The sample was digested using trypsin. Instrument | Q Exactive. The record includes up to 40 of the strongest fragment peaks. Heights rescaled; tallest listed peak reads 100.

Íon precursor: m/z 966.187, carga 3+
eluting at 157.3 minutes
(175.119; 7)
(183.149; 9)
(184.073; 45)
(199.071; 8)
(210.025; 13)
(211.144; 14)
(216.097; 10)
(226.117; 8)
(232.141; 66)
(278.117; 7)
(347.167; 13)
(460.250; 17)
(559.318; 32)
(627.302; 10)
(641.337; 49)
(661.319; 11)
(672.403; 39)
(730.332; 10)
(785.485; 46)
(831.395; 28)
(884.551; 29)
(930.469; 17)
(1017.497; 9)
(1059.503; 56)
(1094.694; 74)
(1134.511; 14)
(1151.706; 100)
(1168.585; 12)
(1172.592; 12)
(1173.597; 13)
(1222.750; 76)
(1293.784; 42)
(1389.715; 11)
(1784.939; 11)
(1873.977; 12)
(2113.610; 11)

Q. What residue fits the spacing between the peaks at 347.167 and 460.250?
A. The two peaks differ by 113.083; this matches leucine or isoleucine (L/I), residue mass 113.084.

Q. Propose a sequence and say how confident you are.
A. LGGGQVDGFVELSESQAAGPLVLLVLDGR, 0.99

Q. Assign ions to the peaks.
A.
175.119,y1 +R
232.141,y2 +G
347.167,y3 +D
460.250,y4 +L
559.318,y5 +V
672.403,y6 +L
785.485,y7 +L
884.551,y8 +V
1094.694,y10 +PL
1151.706,y11 +G
1222.750,y12 +A
1293.784,y13 +A
627.302,b7
831.395,b9 +GF
930.469,b10 +V
1059.503,b11 +E
1172.592,b12 +L
183.149,int PL-CO
211.144,int PL
216.097,int SQ
226.117,int AGP
1173.597,b12 iso1

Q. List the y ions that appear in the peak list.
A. y1, y2, y3, y4, y5, y6, y7, y8, y10, y11, y12 and y13.

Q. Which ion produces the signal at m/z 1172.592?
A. The ion b12 accounts for m/z 1172.592: the first 12 residues (LGGGQVDGFVEL), charge 1+.

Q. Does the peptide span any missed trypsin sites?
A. Missed cleavages: none.

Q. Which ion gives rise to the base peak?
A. What appears at m/z 1151.706 is y11, namely the last 11 residues (GPLVLLVLDGR), charge 1+.